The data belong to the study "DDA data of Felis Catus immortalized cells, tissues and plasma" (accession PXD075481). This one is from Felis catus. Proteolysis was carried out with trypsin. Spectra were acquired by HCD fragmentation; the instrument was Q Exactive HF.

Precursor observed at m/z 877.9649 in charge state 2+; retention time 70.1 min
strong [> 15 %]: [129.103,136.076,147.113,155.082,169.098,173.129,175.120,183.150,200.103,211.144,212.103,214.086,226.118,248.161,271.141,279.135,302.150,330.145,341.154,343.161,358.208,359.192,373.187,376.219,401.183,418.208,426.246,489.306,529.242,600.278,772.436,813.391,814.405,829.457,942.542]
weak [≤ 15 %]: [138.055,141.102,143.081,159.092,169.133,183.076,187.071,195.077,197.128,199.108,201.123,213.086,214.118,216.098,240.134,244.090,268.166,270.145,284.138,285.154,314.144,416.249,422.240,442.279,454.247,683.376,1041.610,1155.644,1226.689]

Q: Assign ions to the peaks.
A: 129.103 y1-18, 143.081 int(AA), 147.113 y1, 155.082 int(GP), 159.092 immonium W, 200.103 int(AQ), 214.118 int(NV), 248.161 y2, 268.166 int(IGP), 271.141 int(AAQ), 284.138 int(PW), 285.154 int(ANV), 302.150 a3, 314.144 int(QAN), 330.145 b3, 358.208 y3-18, 359.192 y3-17, 373.187 a4, 376.219 y3, 401.183 b4, 418.208 int(FAAQ), 454.247 int(IGPW), 489.306 y4, 529.242 b5, 600.278 b6, 772.436 y6, 813.391 b8, 829.457 y7, 942.542 y8, 1041.610 y9, 1155.644 y10, 1226.689 y11

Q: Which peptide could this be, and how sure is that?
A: (-17.03)-QFAAQANVIGPWIQTK (prob. 0.99)